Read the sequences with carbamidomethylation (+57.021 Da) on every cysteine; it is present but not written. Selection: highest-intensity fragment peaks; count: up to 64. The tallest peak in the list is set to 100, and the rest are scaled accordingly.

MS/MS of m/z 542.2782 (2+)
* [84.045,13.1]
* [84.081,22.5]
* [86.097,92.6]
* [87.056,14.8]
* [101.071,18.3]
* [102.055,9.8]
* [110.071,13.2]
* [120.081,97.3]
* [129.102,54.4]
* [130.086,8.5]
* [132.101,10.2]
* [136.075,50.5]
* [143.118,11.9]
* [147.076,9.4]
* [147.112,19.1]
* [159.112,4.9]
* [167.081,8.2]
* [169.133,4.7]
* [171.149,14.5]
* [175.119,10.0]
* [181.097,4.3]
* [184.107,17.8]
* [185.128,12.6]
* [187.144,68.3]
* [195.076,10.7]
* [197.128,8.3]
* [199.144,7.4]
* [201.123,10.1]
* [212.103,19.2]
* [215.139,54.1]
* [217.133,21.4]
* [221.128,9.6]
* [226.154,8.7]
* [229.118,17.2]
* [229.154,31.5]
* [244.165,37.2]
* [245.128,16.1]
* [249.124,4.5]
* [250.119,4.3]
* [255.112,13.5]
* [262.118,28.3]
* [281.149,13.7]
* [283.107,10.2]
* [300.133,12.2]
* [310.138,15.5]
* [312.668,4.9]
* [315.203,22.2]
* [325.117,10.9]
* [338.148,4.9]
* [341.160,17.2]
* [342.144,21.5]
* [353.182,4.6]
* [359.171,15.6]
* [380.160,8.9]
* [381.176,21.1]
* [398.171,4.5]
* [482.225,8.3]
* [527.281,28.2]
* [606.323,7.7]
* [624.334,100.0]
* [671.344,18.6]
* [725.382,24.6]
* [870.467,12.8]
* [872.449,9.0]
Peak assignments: y1 +K 147.112, y2 +P 244.165, y3 +A 315.203, y5 +PD 527.281, y6 +P 624.334, y6^2 312.668, y7 +T 725.382, y8 +F 872.449, b2 +NP 212.103, b3 +F 359.171, y1-H2O 129.102, y1-NH3 130.086, y2-H2O 226.154, y6-H2O 606.323, b2-NH3 195.076, b3-H2O 341.160, b3-NH3 342.144, a1 87.056, a2 184.107, PPD internal 310.138, PPDA internal 381.176, K-NH3 immonium 84.081, F immonium 120.081
Best match: NPFTPPDAPK
Confidence: secure
Chemical formula: C50H74N12O15
Calculated monoisotopic mass: 1082.5397 Da
Precursor mass error: +2.0 ppm
Share of listed intensity explained: 46%
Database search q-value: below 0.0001
Organism: Danio rerio
Neutral mass: 1082.542 Da

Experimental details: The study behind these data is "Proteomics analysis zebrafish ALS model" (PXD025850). This sample is of Danio rerio origin. Cleavage enzyme: trypsin. The peptides were measured on Q Exactive.